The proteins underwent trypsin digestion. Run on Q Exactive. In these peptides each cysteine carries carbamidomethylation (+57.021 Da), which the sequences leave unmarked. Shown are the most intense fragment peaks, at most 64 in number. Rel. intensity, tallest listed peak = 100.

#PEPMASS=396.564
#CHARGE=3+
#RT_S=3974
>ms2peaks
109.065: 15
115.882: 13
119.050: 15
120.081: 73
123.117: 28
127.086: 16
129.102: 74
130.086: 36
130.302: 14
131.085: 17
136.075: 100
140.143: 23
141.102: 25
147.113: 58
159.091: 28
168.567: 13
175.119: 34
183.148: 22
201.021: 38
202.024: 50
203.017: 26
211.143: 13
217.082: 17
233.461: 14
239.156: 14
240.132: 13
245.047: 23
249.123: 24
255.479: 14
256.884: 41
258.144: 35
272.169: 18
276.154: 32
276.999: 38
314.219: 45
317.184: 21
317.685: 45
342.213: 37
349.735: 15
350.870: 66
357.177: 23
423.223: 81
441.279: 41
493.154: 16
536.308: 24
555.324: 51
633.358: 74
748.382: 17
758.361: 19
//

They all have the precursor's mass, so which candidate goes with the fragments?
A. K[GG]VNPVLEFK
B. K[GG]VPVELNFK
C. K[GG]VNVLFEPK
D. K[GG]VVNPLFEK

K[GG]VVNPLFEK, choice D. b and y ions that find a matching peak: 4 for A, 2 for B, 5 for C and 9 for D.

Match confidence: 99%
Assignments: 120.081 (immonium F), 129.102 (y1-H2O), 130.086 (y1-NH3), 147.113 (y1), 183.148 (PL-CO internal), 211.143 (PL internal), 258.144 (y2-H2O), 276.154 (y2), 314.219 (a2), 317.184 (y5^2+), 317.685 (b5-H2O^2+), 342.213 (b2), 423.223 (y3), 441.279 (b3), 536.308 (y4), 555.324 (b4), 633.358 (y5)